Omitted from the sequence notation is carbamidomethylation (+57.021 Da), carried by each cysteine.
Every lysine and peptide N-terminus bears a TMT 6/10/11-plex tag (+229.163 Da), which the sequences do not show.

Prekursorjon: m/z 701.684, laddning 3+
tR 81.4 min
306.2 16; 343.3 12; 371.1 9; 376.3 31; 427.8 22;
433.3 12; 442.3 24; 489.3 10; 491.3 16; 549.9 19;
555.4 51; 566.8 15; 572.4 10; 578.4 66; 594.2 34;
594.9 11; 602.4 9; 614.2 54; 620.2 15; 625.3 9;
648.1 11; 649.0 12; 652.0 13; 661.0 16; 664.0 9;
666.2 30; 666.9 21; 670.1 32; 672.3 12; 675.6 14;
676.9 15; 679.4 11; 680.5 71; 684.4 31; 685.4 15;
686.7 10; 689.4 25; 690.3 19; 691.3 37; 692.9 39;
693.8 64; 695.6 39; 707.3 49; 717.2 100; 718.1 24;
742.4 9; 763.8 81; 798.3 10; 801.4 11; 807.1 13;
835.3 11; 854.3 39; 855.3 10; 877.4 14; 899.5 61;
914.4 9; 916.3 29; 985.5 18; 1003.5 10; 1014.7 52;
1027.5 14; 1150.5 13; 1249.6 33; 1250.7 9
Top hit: EITVEDSFVHPANEMR
Confidence: near certain, 99%
PTMs: only the fixed ones; Elemental formula: C88[13C]4H144N23[15N]O30S; Calculated monoisotopic mass: 2102.0305 Da; Intensity explained: 37%; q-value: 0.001; Organism: Mus musculus; Residues the ladder does not order: E1-V4, A12-N13, M15-R16
Annotation:
306.2 → y2
427.8 → y7^2+
566.8 → b8-H2O^2+
594.2 → y10^2+
620.2 → y5
625.3 → b9^2+
652.0 → y11^2+
672.3 → b4
693.8 → b10^2+
695.6 → parent-H2O^3+
717.2 → y6
718.1 → y6 iso1
742.4 → b11^2+
801.4 → b5
835.3 → b13^2+
854.3 → y7
855.3 → y7 iso1
899.5 → b14^2+
916.3 → b6
1003.5 → b7
1150.5 → b8
1249.6 → b9
1250.7 → b9 iso1

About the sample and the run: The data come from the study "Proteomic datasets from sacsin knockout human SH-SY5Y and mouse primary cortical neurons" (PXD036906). This one is from Mus musculus. The proteins were cleaved with trypsin. Fragmentation | CID. MS2 resolution: low (0.5 m/z tolerance).